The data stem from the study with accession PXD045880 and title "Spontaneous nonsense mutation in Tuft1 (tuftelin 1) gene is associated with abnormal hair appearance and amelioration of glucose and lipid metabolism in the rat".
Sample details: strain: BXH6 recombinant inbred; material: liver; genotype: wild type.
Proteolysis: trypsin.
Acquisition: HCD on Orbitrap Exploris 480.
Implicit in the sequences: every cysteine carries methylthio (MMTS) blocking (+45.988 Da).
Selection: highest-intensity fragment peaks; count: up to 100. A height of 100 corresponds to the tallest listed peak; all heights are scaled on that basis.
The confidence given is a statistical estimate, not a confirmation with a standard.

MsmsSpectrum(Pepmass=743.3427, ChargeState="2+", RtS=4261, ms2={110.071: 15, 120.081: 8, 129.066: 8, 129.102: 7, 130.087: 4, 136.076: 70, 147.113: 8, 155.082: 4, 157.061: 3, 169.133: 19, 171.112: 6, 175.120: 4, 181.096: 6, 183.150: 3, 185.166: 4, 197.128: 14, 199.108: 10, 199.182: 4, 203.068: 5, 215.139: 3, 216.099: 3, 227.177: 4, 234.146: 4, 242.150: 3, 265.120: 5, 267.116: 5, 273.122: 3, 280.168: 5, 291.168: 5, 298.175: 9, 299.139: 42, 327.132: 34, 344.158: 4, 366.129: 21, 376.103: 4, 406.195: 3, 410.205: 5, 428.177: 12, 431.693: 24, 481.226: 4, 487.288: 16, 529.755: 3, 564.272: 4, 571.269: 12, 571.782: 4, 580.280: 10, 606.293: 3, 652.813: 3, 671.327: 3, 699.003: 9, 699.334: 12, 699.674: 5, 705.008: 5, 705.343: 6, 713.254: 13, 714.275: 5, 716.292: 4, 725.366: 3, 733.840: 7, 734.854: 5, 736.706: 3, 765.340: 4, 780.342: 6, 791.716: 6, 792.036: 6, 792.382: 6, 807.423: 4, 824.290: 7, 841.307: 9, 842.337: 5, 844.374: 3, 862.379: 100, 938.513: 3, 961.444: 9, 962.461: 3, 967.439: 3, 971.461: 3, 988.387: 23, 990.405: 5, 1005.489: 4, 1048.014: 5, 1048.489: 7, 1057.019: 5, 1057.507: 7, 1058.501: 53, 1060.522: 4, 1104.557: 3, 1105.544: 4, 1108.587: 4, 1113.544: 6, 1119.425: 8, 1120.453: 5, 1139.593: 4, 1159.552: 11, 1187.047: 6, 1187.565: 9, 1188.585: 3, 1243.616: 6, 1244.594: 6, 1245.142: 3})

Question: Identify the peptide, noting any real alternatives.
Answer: YYTPVPCEPATAK - secure

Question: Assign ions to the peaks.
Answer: 147.113: y1, 487.288: y5, 862.379: y8, 431.693: y8++, 961.444: y9, 481.226: y9++, 1058.501: y10, 529.755: y10++, 1159.552: y11, 580.280: y11++, 327.132: b2, 428.177: b3, 129.102: y1-H2O, 130.087: y1-NH3, 844.374: y8-H2O, 571.269: y11-H2O++, 652.813: y12-H2O++, 606.293: b5-H2O, 299.139: a2, 169.133: int PV-CO, 171.112: int TP-CO, 181.096: int TP-H2O, 197.128: int PV, 199.108: int TP, 265.120: int YT, 280.168: int TPV-H2O, 298.175: int TPV, 136.076: immonium Y
Likely also present: SDYMFQCSADGSK (2+, m/z 742.78): 203.068: b2, 234.146: y2, 291.168: y3, 366.129: b3, 406.195: y4, 713.254: y7, 988.387: y9, 1119.425: y10